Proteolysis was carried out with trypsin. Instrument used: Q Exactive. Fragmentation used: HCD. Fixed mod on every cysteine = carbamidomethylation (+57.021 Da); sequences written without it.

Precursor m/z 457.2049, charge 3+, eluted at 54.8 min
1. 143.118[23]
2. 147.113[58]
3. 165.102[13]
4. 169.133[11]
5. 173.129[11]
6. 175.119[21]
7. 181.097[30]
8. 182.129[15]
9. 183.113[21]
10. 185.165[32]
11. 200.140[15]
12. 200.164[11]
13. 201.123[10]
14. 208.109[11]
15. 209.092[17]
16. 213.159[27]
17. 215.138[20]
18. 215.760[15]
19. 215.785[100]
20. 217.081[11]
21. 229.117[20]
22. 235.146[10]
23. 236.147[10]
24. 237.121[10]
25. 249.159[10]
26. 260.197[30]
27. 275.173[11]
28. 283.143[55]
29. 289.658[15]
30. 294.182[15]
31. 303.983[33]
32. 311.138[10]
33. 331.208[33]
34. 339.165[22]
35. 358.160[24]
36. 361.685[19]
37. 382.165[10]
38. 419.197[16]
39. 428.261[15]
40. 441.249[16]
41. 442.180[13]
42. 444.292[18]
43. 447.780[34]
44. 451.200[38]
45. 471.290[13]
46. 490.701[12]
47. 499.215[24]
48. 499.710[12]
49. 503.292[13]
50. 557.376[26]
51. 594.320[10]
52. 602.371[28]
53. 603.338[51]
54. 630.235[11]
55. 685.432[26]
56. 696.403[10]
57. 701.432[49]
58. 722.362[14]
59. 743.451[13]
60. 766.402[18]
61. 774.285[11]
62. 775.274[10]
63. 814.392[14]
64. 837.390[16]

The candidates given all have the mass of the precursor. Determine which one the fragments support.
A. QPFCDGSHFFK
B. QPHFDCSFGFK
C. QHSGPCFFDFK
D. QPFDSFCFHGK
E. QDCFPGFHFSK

Candidate A: QPFCDGSHFFK. Count the b and y ions that match: 9 for A, 2 for B, 2 for C, 2 for D and 3 for E.

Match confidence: 99%
Assigned peaks:
- y1+, 147.113
- b2-H2O+, 208.109
- b2-NH3+, 209.092
- y4++, 289.658
- y2+, 294.182
- y6++, 361.685
- y9+++, 382.165
- y7++, 419.197
- y3+, 441.249
- precursor-H2O+++, 451.200
- y8-NH3++, 490.701
- y8++, 499.215
- b5-H2O+, 630.235
- y6+, 722.362
- b7-H2O+, 774.285
- b7-NH3+, 775.274
- y7+, 837.390